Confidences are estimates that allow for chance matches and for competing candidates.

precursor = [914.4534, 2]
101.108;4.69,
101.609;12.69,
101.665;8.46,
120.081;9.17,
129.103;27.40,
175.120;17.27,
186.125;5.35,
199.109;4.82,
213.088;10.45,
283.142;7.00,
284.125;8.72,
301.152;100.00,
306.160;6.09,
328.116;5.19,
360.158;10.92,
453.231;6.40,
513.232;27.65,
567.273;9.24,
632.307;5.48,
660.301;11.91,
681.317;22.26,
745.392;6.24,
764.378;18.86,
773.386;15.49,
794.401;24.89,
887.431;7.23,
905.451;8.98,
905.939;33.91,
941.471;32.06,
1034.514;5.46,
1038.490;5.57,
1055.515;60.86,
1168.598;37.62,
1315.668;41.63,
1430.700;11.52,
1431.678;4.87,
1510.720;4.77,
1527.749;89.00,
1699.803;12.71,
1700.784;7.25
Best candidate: KGDPDFLNFLNNFMR (prob. 99%)
Modified residues: none
Chemical formula: C83H122N22O23S
Monoisotopic mass: 1826.8774 Da
Explained intensity: 91%
Backbone bonds with an ion: 14 of 14
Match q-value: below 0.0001
From protein: Amino acid ABC transporter, periplasmic amino acid-binding protein (DVU_0966, Q72DG3)
Organism: Nitratidesulfovibrio vulgaris
Measured neutral mass: 1826.892 Da
Fragment assignments:
  301.152 b3
  1527.749 y12
  1055.515 y8
  1315.668 y10
  1168.598 y9
  905.939 prec-17^2
  941.471 y7
  513.232 b5
  794.401 y6
  681.317 y5
  764.378 y12^2
  175.120 y1
  773.386 b7
  1699.803 y14
  660.301 b6
  1430.700 y11
  360.158 PDF internal
  213.088 DP internal
  567.273 y4
  120.081 F immonium
  905.451 prec-18^2
  284.125 b3-17
  887.431 b8
  283.142 b3-18
  453.231 y3
  745.392 a7
  306.160 y2
  1038.490 y8-17
  632.307 a6
  186.125 b2
  328.116 DPD internal
  1510.720 y12-17
  101.108 a1

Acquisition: Organisms in this study: Nitratidesulfovibrio vulgaris str. Hildenborough and Methanococcus maripaludis S2. Sample details: material: whole cells; medium: CCMA medium, anaerobic, 37 °C; time: stationary phase. The sample was digested using trypsin. The mass spectrometer used was Orbitrap Exploris 480, with HCD as the fragmentation method.